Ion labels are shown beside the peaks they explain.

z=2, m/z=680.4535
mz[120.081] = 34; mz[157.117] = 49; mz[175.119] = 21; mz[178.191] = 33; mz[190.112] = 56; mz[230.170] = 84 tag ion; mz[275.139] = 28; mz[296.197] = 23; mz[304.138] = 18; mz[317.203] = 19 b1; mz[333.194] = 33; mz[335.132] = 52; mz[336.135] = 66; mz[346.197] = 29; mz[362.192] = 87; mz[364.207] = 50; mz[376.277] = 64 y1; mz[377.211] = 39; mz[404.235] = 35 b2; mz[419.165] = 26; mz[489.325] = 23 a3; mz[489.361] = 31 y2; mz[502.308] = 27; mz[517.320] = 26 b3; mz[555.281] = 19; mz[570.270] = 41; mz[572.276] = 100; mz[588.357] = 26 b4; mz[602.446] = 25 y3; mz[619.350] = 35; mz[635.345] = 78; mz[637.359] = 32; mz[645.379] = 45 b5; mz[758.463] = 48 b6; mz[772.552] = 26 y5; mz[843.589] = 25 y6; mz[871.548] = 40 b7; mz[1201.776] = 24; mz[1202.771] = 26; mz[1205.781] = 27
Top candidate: [+229.1629]-SSIAGLLLK[+229.1629] (secure)
PTMs: a TMT 6/10/11-plex tag on the N-terminus and a TMT 6/10/11-plex tag on K9
Chemical formula: C57[13C]8H116N12[15N]2O16
Calculated mass: 1358.8903 Da
Mass error: +1.6 ppm
Intensity explained: 33%
Bond coverage: 8 of 8
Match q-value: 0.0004
From protein: Plectin (PLEC, Q15149)
Position in protein: 2833-2841
Species: Homo sapiens
Observed mass: 1358.892 Da
Order not fixed by the main ion series: none

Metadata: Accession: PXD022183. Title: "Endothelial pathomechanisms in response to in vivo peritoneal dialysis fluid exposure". The sample comes from Homo sapiens. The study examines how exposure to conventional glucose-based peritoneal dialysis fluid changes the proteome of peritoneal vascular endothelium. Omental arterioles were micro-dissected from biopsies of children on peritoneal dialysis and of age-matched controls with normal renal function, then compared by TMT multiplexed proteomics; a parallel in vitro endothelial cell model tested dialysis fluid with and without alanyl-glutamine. Digestion was done with trypsin. Tandem mass spectra were obtained on Q Exactive by means of HCD fragmentation.